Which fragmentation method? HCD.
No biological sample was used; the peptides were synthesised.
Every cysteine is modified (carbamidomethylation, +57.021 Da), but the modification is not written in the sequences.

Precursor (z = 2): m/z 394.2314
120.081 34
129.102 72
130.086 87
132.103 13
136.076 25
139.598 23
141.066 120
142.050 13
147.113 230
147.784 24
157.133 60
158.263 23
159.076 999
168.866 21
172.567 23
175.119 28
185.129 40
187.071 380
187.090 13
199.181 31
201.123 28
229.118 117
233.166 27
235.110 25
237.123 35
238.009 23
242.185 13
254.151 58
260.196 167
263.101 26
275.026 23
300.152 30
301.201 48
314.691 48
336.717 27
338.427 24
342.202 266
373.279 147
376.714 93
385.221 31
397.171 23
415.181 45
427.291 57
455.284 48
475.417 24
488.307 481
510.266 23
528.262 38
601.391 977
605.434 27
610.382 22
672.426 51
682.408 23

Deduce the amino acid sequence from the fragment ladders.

The 2+ precursor ion, m/z 394.2314, has neutral mass 786.448 Da.

y series (read from the C-terminus; start 19.018, water plus a proton):
y1 147.113: +128.095 = K
y2 260.196: +113.083 = L/I
y3 373.279: +113.083 = L/I
y4 488.307: +115.028 = D
y5 601.391: +113.084 = L/I
y6 672.426: +71.035 = A
MH+ - last y ion: 115.03 = D

For the b series, read from the N-terminus and start from a proton (1.007):
b 187.071: +186.064 = maybe W, or A + D, or E + G; order not shown
b 300.152: +113.081 = L/I
b 415.181: +115.029 = D
b 528.262: +113.081 = L/I
Mass difference, last b ion to MH+ minus H2O: 241.18 = maybe K + L/I; order not shown

The peptide comes out as DALDLIK, calculated mass 786.449 Da. The masses do not tell L from I, so that choice is not read from the ladders.

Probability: 99%
Ions assigned: y1+ 147.11, y2+ 260.20, y3+ 373.28, y4+ 488.31, y5+ 601.39, y5++ 301.20, y6+ 672.43, y6++ 336.72, b2+ 187.07, b3+ 300.15, b4+ 415.18, b5+ 528.26, y1-H2O+ 129.10, y1-NH3+ 130.09, y2-H2O+ 242.19, b4-H2O+ 397.17, a2+ 159.08, int(AL-CO) 157.13, int(AL) 185.13, int(LD-CO) 201.12, int(LD) 229.12, int(LDL) 342.20, int(LDLI) 455.28